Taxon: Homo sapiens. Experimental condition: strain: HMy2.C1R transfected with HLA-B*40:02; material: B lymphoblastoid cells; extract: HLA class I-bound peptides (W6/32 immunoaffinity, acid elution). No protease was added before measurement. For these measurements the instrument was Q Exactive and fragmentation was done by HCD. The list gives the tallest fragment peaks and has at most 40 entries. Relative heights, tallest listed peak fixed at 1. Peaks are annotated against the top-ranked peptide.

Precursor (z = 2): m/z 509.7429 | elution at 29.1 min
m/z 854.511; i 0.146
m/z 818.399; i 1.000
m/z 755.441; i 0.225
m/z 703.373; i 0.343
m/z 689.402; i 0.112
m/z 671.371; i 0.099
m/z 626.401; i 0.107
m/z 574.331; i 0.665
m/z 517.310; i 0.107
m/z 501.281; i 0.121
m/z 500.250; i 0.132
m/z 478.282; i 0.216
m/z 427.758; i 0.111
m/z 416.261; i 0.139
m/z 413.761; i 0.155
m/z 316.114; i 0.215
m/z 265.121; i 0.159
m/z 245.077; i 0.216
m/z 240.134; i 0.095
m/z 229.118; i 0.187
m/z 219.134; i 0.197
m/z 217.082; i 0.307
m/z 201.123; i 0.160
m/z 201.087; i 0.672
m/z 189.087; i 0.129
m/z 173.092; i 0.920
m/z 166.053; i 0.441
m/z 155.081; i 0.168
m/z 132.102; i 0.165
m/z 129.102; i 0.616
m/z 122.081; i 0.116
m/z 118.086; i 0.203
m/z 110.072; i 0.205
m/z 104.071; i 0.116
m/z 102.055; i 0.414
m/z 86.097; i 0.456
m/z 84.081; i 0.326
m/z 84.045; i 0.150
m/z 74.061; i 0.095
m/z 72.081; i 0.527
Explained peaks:
- y1, 132.10
- y3, 416.26
- y4, 517.31
- y5, 574.33
- y6, 703.37
- y7, 818.40
- b2, 201.09
- b3, 316.11
- a2, 173.09
- internal ED-CO, 217.08
- internal ED, 245.08
- immonium T, 74.06
- immonium E-H2O, 84.05
- immonium L/I, 86.10
- immonium E, 102.06
Possible sequences:
1) AEDEGTQRL, 99%
PTMs: none; Elemental formula: C40H67N13O18; Matched intensity: 54%; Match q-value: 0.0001; Species: Homo sapiens; Order taken from the database: A1-E2, Q7-R8